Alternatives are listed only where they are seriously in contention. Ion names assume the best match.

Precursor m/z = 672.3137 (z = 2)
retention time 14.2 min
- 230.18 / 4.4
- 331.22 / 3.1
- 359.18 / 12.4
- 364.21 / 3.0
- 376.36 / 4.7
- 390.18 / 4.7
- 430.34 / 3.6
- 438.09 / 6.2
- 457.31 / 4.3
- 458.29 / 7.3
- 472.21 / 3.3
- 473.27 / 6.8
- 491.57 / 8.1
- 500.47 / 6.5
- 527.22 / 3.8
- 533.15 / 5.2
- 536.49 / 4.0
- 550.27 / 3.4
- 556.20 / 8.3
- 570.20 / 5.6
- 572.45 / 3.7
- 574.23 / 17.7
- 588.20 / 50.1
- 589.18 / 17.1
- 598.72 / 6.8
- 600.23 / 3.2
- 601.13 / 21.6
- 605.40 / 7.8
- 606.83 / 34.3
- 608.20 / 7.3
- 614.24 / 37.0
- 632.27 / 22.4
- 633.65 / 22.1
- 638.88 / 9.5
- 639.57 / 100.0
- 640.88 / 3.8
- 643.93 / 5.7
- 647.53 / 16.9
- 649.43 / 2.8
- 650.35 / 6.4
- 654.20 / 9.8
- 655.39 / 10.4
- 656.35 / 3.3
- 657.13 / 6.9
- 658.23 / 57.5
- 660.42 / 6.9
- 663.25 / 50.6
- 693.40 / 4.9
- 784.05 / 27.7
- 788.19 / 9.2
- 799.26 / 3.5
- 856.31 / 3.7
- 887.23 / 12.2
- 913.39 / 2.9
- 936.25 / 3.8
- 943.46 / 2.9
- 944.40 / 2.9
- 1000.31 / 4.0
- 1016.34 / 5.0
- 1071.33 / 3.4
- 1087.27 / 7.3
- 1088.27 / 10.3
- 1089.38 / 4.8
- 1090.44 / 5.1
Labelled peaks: a1 = 331.22 | b1 = 359.18 | y4 = 390.18 | a2 = 430.34 | b2 = 458.29 | y5-H2O = 473.27 | y6-H2O = 570.20 | y6 = 588.20 | b4-H3PO4 = 658.23 | precursor-H2O++ = 663.25 | y8-H3PO4 = 788.19 | b6-H3PO4 = 856.31 | y9-H3PO4 = 887.23 | b7-H3PO4 = 913.39 | b6-H2O = 936.25 | b8-H3PO4 = 1000.31 | b9-H3PO4 = 1071.33
Match: (+229.16)-EVMS(+79.97)PTGSAR [high, 99%]
Chemical formula: C49[13C]4H92N14[15N]O21PS
Calculated mass: 1342.6155 Da
Error: -2.0 ppm
Matched intensity: 32%
Backbone bonds with an ion: 4 of 9
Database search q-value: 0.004
Protein match: RNA-binding protein Musashi homolog 1 (MSI1, O43347)
Residues: 188-197
Order taken from the database: M3-S4, P5-T6, G7-R10

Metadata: The sample was taken from Homo sapiens. Conditions of this sample: strain: HEK293T; material: cells; extract: phosphopeptide enrichment (Fe-NTA); fraction: 2. Protease used: trypsin. Which instrument and fragmentation? Orbitrap Fusion Lumos and CID. MS2 resolution: low (0.5 m/z tolerance).